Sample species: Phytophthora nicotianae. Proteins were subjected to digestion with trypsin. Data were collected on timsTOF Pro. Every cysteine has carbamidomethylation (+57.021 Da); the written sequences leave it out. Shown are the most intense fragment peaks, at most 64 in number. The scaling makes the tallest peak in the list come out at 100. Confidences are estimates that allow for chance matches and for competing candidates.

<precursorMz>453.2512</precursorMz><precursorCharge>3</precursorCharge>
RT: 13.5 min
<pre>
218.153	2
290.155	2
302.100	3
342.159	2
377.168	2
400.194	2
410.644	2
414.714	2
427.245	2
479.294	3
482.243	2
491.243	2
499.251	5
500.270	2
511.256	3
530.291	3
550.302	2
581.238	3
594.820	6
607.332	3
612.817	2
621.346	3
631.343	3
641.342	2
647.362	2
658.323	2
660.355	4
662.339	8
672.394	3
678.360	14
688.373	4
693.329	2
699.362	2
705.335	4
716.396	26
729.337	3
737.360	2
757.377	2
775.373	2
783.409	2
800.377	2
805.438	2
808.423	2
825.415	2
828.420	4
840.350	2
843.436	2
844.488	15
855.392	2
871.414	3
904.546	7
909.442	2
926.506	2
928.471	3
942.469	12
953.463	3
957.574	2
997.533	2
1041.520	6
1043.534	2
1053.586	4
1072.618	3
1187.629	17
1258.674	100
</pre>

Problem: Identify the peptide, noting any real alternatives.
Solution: VADDLKGEVNVAK [99%]

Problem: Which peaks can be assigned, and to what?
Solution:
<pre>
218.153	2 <y2>
290.155	2 <?>
302.100	3 <internal-ADD>
342.159	2 <?>
377.168	2 <?>
400.194	2 <?>
410.644	2 <?>
414.714	2 <b8 2+>
427.245	2 <?>
479.294	3 <y9 2+>
482.243	2 <?>
491.243	2 <?>
499.251	5 <?>
500.270	2 <?>
511.256	3 <?>
530.291	3 <?>
550.302	2 <?>
581.238	3 <?>
594.820	6 <?>
607.332	3 <?>
612.817	2 <?>
621.346	3 <?>
631.343	3 <?>
641.342	2 <?>
647.362	2 <?>
658.323	2 <?>
660.355	4 <?>
662.339	8 <?>
672.394	3 <?>
678.360	14 <?>
688.373	4 <?>
693.329	2 <?>
699.362	2 <b7>
705.335	4 <?>
716.396	26 <y7>
729.337	3 <?>
737.360	2 <?>
757.377	2 <?>
775.373	2 <?>
783.409	2 <?>
800.377	2 <?>
805.438	2 <?>
808.423	2 <?>
825.415	2 <?>
828.420	4 <b8>
840.350	2 <?>
843.436	2 <?>
844.488	15 <y8>
855.392	2 <?>
871.414	3 <?>
904.546	7 <?>
909.442	2 <?>
926.506	2 <?>
928.471	3 <?>
942.469	12 <?>
953.463	3 <?>
957.574	2 <y9>
997.533	2 <?>
1041.520	6 <b10>
1043.534	2 <?>
1053.586	4 <?>
1072.618	3 <y10>
1187.629	17 <y11>
1258.674	100 <y12>
</pre>

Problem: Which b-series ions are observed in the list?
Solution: b7, b8 and b10.

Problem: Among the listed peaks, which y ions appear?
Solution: y2, y7, y8, y9, y10, y11 and y12.